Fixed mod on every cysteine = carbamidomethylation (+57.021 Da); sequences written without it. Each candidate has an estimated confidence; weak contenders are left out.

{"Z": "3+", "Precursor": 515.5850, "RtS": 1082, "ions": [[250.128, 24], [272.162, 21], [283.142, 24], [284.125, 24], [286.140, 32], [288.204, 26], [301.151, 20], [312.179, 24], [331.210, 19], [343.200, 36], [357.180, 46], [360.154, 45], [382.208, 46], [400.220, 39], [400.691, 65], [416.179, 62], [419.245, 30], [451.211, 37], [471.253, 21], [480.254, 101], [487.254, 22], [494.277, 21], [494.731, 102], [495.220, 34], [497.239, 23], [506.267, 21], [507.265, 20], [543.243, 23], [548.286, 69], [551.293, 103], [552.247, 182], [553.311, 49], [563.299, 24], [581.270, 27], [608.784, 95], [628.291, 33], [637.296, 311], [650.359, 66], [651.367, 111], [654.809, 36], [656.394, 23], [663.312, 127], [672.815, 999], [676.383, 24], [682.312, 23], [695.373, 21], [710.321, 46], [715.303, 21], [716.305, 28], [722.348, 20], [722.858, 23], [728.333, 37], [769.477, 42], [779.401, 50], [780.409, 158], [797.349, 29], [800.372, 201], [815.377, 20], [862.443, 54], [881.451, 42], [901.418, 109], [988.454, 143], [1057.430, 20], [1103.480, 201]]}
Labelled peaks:
m/z 288.204: y(2) +LR
m/z 419.245: y(3) +M
m/z 548.286: y(4) +E
m/z 663.312: y(5) +D
m/z 800.372: y(6) +H
m/z 400.691: y(6)^2
m/z 901.418: y(7) +T
m/z 451.211: y(7)^2
m/z 988.454: y(8) +S
m/z 494.731: y(8)^2
m/z 1103.480: y(9) +D
m/z 552.247: y(9)^2
m/z 608.784: y(10)^2 +I
m/z 637.296: y(11)^2 +G
m/z 672.815: y(12)^2 +A
m/z 722.348: y(13)^2 +V
m/z 272.162: b(3) +TVA
m/z 543.243: y(9)-H2O^2
m/z 628.291: y(11)-H2O^2
m/z 286.140: int. GID
m/z 357.180: int. AGID
Leading candidate: TVAGIDSTHDEMLR
P(correct): 99%
Other possibilities: -
Mods: none
Chemical formula: C63H105N19O24S
Theoretical neutral mass: 1543.7301 Da
Precursor error: +2.0 ppm
Explained intensity: 63%
Cleavages seen: 12 of 13
From protein: PspA/IM30 family protein (MXAN_5703, Q1D0I2)
Specificity: one end was not made by the enzyme
Residues whose order the peaks leave open: L13-R14

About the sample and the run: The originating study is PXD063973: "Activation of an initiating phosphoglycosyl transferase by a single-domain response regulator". Derived from Myxococcus xanthus DK 1622. The sample: strain: DK1622 background; material: cells. Enzyme used for proteolysis: trypsin. Acquisition: HCD on Orbitrap Exploris 480.